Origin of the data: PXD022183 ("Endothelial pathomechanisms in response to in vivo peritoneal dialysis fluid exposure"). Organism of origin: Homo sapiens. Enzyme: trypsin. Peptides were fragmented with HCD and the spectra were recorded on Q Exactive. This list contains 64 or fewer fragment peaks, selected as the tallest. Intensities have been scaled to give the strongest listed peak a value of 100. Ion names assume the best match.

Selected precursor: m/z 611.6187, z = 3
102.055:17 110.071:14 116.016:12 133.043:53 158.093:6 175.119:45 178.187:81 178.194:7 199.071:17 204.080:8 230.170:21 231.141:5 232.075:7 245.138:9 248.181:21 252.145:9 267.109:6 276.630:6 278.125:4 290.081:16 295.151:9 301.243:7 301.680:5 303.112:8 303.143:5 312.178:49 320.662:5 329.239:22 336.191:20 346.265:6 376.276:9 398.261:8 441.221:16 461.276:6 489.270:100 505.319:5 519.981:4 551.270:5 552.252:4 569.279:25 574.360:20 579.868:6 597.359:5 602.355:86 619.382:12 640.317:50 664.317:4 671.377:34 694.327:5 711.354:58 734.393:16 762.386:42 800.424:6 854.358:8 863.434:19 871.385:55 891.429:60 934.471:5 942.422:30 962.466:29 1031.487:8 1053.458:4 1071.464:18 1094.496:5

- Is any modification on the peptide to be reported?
  Affirmative: a TMT 6/10/11-plex tag on the N-terminus, carbamidomethylation on C2, carbamidomethylation on C4 and carbamidomethylation on C7.

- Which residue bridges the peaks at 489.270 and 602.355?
  The spacing comes out at 113.085. That corresponds to leucine or isoleucine (L/I), residue mass 113.084.

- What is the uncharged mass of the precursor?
  With 1.00728 as the proton mass, (m/z − 1.00728) × 3 = 1831.834 Da.

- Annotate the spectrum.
  102.055,imm. E
110.071,imm. H
133.043,imm. C(cam)
158.093,y(1)-17
175.119,y(1)
204.080,internal AC(cam)-28
230.170,cleaved tag
232.075,internal AC(cam)
267.109,internal EH
276.630,y(4)-17^2
290.081,internal C(cam)E
295.151,y(2)-17
301.243,a(1)
303.112,internal AC(cam)A
312.178,y(2)
320.662,y(5)^2
329.239,b(1)
441.221,y(3)
461.276,a(2)
489.270,b(2)
551.270,y(4)-18
552.252,y(4)-17
569.279,y(4)
574.360,a(3)
602.355,b(3)
640.317,y(5)
694.327,y(6)-17
711.354,y(6)
734.393,a(4)
762.386,b(4)
854.358,y(7)-17
863.434,a(5)
871.385,y(7)
891.429,b(5)
934.471,a(6)
942.422,y(8)
962.466,b(6)
1053.458,y(9)-18
1071.464,y(9)

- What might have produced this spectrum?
  (tmt)-VC(cam)LC(cam)EAC(cam)AAQEHR 99%

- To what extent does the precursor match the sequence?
  Calculation gives m/z 611.6183, hence an error of +0.7 ppm.

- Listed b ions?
  b1, b2, b3, b4, b5 and b6.

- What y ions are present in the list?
  y1, y2, y3, y4, y5, y6, y7, y8 and y9.

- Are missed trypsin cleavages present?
  Zero.